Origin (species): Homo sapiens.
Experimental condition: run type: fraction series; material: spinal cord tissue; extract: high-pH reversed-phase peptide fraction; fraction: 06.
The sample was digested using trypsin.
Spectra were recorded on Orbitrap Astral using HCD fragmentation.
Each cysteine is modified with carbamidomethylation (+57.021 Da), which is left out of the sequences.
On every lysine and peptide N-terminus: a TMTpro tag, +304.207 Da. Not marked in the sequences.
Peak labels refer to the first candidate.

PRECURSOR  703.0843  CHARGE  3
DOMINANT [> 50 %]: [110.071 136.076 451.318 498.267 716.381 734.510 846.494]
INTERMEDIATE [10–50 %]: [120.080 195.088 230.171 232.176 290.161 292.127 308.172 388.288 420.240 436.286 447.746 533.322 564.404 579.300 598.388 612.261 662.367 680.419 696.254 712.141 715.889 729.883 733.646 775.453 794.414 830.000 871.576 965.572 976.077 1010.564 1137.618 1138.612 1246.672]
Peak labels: 451.318 = y1, 564.404 = y2, 734.510 = y4, 871.576 = y5, 436.286 = y5(2+), 420.240 = b1, 533.322 = b2, 662.367 = b3, 775.453 = b4, 846.494 = b5, 1137.618 = b7, 715.889 = b10(2+), 195.088 = int(HG), 292.127 = int(YQ), 308.172 = int(HGL), 110.071 = imm. H, 136.076 = imm. Y
First choice: DLELAYQVHGLLK
Reliability: 99%
PTMs: only the fixed ones
Chemical formula: C85[13C]14H161N19[15N]4O26
Calculated mass: 2106.2334 Da
Mass error: -1.1 ppm
Intensity explained: 55%
Observed mass: 2106.231 Da